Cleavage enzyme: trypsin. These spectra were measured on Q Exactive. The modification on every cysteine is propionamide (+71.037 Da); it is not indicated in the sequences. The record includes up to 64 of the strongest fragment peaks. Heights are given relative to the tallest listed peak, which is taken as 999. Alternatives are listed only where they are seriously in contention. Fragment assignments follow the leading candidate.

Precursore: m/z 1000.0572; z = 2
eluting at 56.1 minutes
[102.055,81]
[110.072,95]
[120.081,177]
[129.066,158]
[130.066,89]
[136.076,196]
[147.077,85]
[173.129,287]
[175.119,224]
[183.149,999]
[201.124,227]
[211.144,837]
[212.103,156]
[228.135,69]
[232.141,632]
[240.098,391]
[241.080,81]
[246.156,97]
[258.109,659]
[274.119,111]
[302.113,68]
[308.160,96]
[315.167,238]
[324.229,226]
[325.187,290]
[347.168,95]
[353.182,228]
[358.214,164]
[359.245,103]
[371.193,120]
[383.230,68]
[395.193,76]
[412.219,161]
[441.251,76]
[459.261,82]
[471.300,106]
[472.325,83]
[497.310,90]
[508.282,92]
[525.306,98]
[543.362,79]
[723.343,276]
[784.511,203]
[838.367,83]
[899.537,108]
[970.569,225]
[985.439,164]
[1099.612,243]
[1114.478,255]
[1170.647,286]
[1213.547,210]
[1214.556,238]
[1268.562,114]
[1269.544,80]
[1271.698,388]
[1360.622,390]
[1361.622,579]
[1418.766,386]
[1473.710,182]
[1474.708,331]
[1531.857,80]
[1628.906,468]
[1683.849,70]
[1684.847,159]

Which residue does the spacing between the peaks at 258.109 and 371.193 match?
Spacing 113.084 -> leucine or isoleucine (L/I), residue mass 113.084.

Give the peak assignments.
y1 175.119 | y2 246.156 | y4 472.325 | y5 543.362 | y7 784.511 | y8 899.537 | y9 970.569 | y10 1099.612 | y11 1170.647 | y12 1271.698 | y13 1418.766 | y14 1531.857 | y15 1628.906 | b2 258.109 | b3 371.193 | b2-H2O 240.098 | b2-NH3 241.080 | b3-H2O 353.182 | a1 102.055 | int. LPI 324.229 | int. PIF 358.214 | int. PIFT 459.261 | int. LPIF 471.300 | immonium F 120.081

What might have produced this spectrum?
EQLPIFTAEADQLALLAR (90%)

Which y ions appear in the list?
y1, y2, y4, y5, y7, y8, y9, y10, y11, y12, y13, y14 and y15.

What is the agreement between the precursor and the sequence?
The deviation from the calculated m/z of 1000.0466 is +10.6 ppm.

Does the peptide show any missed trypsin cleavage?
Zero missed sites.

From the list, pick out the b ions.
b2 and b3.